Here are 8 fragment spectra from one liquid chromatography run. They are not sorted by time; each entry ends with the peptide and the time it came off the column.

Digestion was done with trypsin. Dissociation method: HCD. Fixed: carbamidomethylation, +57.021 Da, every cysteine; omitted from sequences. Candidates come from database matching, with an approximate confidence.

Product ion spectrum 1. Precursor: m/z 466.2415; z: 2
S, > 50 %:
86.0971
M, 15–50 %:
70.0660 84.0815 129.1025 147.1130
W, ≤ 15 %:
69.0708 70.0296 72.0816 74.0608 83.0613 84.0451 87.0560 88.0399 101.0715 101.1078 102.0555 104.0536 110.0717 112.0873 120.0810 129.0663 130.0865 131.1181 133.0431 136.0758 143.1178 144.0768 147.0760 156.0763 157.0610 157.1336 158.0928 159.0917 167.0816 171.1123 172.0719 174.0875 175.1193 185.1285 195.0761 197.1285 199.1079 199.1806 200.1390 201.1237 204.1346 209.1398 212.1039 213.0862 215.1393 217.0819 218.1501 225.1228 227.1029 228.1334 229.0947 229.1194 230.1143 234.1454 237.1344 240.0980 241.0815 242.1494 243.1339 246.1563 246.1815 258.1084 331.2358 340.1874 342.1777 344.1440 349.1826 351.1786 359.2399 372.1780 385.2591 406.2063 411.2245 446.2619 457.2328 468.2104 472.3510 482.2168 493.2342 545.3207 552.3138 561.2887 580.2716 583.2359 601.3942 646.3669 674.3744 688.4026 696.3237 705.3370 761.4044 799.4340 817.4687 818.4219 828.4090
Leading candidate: QELDDLAK
Posterior probability: 0.99
Annotation: imm L/I at 86.0971 | y1 at 147.1130 | y1-H2O at 129.1025 | imm K-NH3 at 84.0815 | imm E-H2O at 84.0451 | y1-NH3 at 130.0865 | imm D at 88.0399 | y5 at 561.2887 | b5-H2O at 583.2359 | precursor-H2O++ at 457.2328 | y2 at 218.1501 | imm E at 102.0555 | y6 at 674.3744 | int(LDD) at 344.1440 | a1 at 101.0715 | y3 at 331.2358 | b6-H2O at 696.3237 | y4 at 446.2619 | b2-NH3 at 241.0815 | b2-H2O at 240.0980 | y2-NH3 at 201.1237 | a2 at 230.1143 | imm K at 101.1078 | b4-H2O at 468.2104 | y2-H2O at 200.1390 | b2 at 258.1084
RT (min): 23.9

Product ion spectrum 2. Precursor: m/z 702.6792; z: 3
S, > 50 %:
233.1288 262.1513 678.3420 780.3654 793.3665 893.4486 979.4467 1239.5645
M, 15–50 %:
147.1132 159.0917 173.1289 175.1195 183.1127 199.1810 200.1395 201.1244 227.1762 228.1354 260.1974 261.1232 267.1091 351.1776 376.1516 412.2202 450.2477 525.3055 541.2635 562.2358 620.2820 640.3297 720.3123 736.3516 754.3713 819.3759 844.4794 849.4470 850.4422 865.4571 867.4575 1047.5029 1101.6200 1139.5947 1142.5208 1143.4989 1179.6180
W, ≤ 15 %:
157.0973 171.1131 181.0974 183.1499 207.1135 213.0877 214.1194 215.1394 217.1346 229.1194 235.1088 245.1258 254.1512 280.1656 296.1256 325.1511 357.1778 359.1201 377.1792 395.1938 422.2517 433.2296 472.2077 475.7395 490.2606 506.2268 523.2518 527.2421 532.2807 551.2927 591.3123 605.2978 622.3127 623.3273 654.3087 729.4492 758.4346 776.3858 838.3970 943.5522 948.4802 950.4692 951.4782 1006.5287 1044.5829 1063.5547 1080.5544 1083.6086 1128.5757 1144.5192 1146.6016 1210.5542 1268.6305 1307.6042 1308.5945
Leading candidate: QVDPTVNLPYWDSTLDSR
Posterior probability: 0.99
Annotation: y2 at 262.1513 | y10 at 1239.5645 | y8 at 979.4467 | y7 at 793.3665 | y6 at 678.3420 | b7 at 754.3713 | imm W at 159.0917 | y9 at 1142.5208 | b8-NH3 at 850.4422 | y1 at 175.1195 | int(PTVN) at 412.2202 | b6 at 640.3297 | y10++ at 620.2820 | a2 at 200.1395 | b2 at 228.1354 | b7-H2O at 736.3516 | b8-H2O at 849.4470 | b8 at 867.4575 | b5 at 541.2635 | int(PTVNL) at 525.3055 | y5 at 591.3123 | b5-H2O at 523.2518 | b6-H2O at 622.3127 | y3 at 377.1792 | y4 at 490.2606 | b3-H2O at 325.1511 | y2-NH3 at 245.1258
RT (min): 63.8

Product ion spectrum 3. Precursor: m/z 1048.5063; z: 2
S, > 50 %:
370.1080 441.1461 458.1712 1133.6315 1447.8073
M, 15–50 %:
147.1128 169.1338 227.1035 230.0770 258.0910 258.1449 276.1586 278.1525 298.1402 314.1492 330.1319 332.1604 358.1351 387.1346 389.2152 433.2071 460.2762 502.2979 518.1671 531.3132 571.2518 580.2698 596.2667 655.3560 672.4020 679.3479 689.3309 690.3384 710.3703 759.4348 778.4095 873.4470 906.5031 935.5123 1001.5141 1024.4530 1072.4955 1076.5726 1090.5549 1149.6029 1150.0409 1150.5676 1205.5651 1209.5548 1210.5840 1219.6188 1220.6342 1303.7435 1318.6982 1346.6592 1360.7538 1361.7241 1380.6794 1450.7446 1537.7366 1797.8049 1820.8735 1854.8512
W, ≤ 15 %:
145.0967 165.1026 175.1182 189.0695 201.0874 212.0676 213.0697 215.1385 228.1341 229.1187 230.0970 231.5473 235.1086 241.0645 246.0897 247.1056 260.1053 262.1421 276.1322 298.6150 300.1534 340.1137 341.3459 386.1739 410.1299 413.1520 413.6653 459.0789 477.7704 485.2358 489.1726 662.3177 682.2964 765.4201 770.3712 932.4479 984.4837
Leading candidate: DNQCMSGGLGGLFSGLLGGQK
Posterior probability: 0.99
Annotation: y12 at 1133.6315 | y4 at 389.2152 | y15 at 1360.7538 | y9 at 906.5031 | y5 at 502.2979 | b3 at 358.1351 | y8 at 759.4348 | y2-NH3 at 258.1449 | y7 at 672.4020 | b4 at 518.1671 | b2 at 230.0770 | y14 at 1303.7435 | y1 at 147.1128 | int(GGL) at 228.1341 | b2-H2O at 212.0676
RT (min): 83.8

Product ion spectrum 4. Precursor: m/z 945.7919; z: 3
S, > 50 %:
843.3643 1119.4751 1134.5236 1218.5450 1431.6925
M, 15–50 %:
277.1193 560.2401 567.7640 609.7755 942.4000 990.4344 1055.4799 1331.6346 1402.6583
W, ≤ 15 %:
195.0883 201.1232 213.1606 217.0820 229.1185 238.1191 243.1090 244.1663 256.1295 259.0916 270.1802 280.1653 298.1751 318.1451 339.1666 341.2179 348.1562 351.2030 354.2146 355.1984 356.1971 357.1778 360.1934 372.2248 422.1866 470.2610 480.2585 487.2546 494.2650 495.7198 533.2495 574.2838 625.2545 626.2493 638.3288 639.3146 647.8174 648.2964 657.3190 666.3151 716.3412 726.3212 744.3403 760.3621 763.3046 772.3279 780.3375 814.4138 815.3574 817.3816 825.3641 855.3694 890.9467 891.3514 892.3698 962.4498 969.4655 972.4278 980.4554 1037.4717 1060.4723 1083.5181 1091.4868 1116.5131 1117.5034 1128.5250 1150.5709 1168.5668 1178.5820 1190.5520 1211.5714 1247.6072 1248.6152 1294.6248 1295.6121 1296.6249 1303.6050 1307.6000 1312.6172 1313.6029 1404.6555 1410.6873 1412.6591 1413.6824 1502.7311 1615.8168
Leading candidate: VSNSIHPYANQTINQLLSEMDGFTR
Posterior probability: 0.90
Annotation: y8 at 942.4000 | y9 at 1055.4799 | y4 at 480.2585 | y10 at 1168.5668 | y12 at 1410.6873 | y9-H2O at 1037.4717 | y6 at 726.3212 | b6 at 638.3288 | y11 at 1296.6249 | b12-NH3++ at 648.2964 | y7 at 855.3694 | b12-H2O at 1294.6248 | b12-NH3 at 1295.6121 | b10 at 1083.5181 | b10-H2O++ at 533.2495 | b12-H2O++ at 647.8174 | b21++ at 1178.5820 | b9 at 969.4655 | b16++ at 890.9467 | b11 at 1211.5714 | b12 at 1312.6172 | y10-H2O at 1150.5709
RT (min): 78.0

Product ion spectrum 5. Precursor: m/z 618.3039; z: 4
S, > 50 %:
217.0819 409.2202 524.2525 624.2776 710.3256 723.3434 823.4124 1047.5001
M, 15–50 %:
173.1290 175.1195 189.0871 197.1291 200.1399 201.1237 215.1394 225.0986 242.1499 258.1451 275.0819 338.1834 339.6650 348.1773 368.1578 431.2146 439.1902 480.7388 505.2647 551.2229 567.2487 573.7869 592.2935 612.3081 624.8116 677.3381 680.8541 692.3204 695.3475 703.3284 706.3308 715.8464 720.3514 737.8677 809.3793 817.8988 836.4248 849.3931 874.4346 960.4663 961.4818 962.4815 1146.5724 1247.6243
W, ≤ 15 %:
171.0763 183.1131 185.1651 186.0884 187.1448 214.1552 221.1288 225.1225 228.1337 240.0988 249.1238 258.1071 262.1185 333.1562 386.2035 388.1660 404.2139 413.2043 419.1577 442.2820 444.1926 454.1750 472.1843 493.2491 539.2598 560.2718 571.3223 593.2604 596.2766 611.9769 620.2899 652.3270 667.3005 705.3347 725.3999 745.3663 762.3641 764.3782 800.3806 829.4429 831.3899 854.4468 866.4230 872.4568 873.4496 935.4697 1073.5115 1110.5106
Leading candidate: TEHAQGVLCNLTVSHLWDAYR
Posterior probability: 0.99
Annotation: b7 at 723.3434 | y8 at 1047.5001 | y5 at 710.3256 | y3 at 409.2202 | b6 at 624.2776 | y4 at 524.2525 | y6 at 823.4124 | b8 at 836.4248 | y1 at 175.1195 | a7 at 695.3475 | y9 at 1146.5724 | int(CN) at 275.0819 | y7 at 960.4663 | int(TV-CO) at 173.1290 | y12++ at 737.8677 | int(LT-H2O) at 197.1291 | b5 at 567.2487 | y10 at 1247.6243 | b3 at 368.1578 | y13++ at 817.8988 | b4 at 439.1902 | int(TV) at 201.1237 | y7++ at 480.7388 | y11++ at 680.8541 | int(SH) at 225.0986 | y14++ at 874.4346 | y13-NH3++ at 809.3793 | y9++ at 573.7869 | int(NL-CO) at 200.1399 | int(LT) at 215.1394 | y2 at 338.1834 | y5-H2O at 692.3204 | b7-H2O at 705.3347 | int(LCN) at 388.1660 | a6 at 596.2766 | int(LT-CO) at 187.1448 | b10 at 1110.5106 | int(QG) at 186.0884 | int(NL) at 228.1337 | a5 at 539.2598 | int(TV-H2O) at 183.1131
RT (min): 62.3

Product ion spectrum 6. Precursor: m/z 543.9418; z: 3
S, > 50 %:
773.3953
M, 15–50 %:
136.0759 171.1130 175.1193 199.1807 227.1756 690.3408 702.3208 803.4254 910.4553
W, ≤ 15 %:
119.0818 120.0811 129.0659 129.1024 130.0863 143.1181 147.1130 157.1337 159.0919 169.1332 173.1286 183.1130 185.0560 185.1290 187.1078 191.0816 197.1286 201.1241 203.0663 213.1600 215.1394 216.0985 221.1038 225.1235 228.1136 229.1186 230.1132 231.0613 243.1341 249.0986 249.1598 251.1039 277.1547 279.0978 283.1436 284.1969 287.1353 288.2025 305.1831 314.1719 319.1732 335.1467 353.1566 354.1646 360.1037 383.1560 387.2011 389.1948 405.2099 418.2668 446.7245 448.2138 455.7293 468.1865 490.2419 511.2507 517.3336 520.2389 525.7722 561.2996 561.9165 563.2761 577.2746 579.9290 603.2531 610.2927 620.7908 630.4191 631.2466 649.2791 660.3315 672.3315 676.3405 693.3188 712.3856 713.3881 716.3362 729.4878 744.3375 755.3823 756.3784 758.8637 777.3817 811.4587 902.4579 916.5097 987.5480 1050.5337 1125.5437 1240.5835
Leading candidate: ILYDSQHPVSWER
Posterior probability: 0.99
Annotation: y6 at 773.3953 | a2 at 199.1807 | imm Y at 136.0759 | y11++ at 702.3208 | y7 at 910.4553 | y1 at 175.1193 | b2 at 227.1756 | y4 at 577.2746 | int(LY-CO) at 249.1598 | y10++ at 620.7908 | int(YD) at 279.0978 | y12++ at 758.8637 | int(PV) at 197.1286 | y7++ at 455.7293 | y9++ at 563.2761 | y5 at 676.3405 | imm W at 159.0919 | int(PV-CO) at 169.1332 | int(YD-CO) at 251.1039 | int(DS) at 203.0663 | y9 at 1125.5437 | y7-H2O++ at 446.7245 | int(DS-H2O) at 185.0560 | int(SQH-H2O) at 335.1467 | y10 at 1240.5835 | int(LY) at 277.1547 | int(SQ) at 216.0985 | int(SQH) at 353.1566 | y11-H2O++ at 693.3188 | int(DSQH) at 468.1865 | y8-NH3++ at 511.2507 | y3 at 490.2419 | y6++ at 387.2011 | y6-H2O at 755.3823 | y2-NH3 at 287.1353 | int(VS) at 187.1078
RT (min): 38.4

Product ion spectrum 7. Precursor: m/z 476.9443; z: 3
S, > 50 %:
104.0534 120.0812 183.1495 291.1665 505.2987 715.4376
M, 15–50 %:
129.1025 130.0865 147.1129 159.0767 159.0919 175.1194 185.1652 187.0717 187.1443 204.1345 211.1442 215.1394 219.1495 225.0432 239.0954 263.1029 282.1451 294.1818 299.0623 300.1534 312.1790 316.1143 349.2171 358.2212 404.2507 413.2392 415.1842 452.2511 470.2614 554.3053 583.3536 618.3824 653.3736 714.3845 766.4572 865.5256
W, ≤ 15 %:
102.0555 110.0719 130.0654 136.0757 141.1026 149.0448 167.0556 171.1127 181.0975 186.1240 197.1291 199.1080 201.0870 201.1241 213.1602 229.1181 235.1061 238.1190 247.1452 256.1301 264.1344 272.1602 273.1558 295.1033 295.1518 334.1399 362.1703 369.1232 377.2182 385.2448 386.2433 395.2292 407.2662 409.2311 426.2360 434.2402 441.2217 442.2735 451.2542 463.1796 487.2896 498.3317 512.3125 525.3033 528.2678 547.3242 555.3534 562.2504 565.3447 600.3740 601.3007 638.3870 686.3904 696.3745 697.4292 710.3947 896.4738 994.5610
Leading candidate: IPTTIGMPLTISGK
Posterior probability: 0.99
Annotation: y3 at 291.1665 | y5 at 505.2987 | imm M at 104.0534 | y7 at 715.4376 | a2 at 183.1495 | y7++ at 358.2212 | y6 at 618.3824 | y2 at 204.1345 | y4 at 404.2507 | int(TI-CO) at 187.1443 | b2 at 211.1442 | y1-H2O at 129.1025 | y1 at 147.1129 | int(PTT-H2O) at 282.1451 | int(PTTIG) at 470.2614 | y9++ at 452.2511 | b7 at 714.3845 | int(TI) at 215.1394 | y7-H2O++ at 349.2171 | b3-H2O at 294.1818 | int(PTT) at 300.1534 | b4 at 413.2392 | y1-NH3 at 130.0865 | b4-H2O at 395.2292 | int(PTTIGM) at 601.3007 | y7-H2O at 697.4292 | a4 at 385.2448 | int(PT-H2O) at 181.0975 | int(IS) at 201.1241 | int(PT) at 199.1080 | b7-H2O at 696.3745 | y6-H2O at 600.3740 | y2-H2O at 186.1240 | y3-H2O at 273.1558 | a7 at 686.3904 | y5-H2O at 487.2896 | int(IG) at 171.1127 | int(TI-H2O) at 197.1291 | y4-H2O at 386.2433 | int(TIG) at 272.1602
RT (min): 54.1

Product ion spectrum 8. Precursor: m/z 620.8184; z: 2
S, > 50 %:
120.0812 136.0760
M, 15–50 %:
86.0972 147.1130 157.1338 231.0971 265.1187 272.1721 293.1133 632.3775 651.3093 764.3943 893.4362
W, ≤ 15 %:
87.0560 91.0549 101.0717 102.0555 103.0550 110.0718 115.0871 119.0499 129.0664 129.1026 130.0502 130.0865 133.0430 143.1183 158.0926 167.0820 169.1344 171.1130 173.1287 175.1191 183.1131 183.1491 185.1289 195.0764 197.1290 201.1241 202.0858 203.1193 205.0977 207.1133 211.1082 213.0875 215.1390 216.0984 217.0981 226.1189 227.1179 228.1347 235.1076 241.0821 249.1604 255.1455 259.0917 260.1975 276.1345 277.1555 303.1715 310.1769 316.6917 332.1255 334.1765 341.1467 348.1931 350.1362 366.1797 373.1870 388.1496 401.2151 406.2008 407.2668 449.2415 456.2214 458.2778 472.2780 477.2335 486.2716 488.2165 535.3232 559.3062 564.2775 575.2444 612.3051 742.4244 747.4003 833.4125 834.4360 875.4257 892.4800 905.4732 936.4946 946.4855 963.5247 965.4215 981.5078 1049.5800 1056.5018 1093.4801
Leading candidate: ALYEISYEPR
Posterior probability: 0.99
Annotation: imm Y at 136.0760 | imm L/I at 86.0972 | y5 at 651.3093 | y2 at 272.1721 | a2 at 157.1338 | y6 at 764.3943 | y7 at 893.4362 | imm E at 102.0555 | y8 at 1056.5018 | b2 at 185.1289 | y2-NH3 at 255.1455 | y1 at 175.1191 | y4 at 564.2775 | b3 at 348.1931 | b4 at 477.2335 | int(LYE) at 406.2008 | precursor-NH3++ at 612.3051 | y3 at 401.2151 | y1-NH3 at 158.0926 | y7-H2O at 875.4257 | a4 at 449.2415
Likely also present: EEFSDPQFIK (2+, m/z 620.30): y1 at 147.1130 | b2 at 259.0917 | y2 at 260.1975 | y3 at 407.2668 | y4 at 535.3232 | y5 at 632.3775 | y6 at 747.4003 | y7 at 834.4360 | y8 at 981.5078 | b9 at 1093.4801
RT (min): 41.7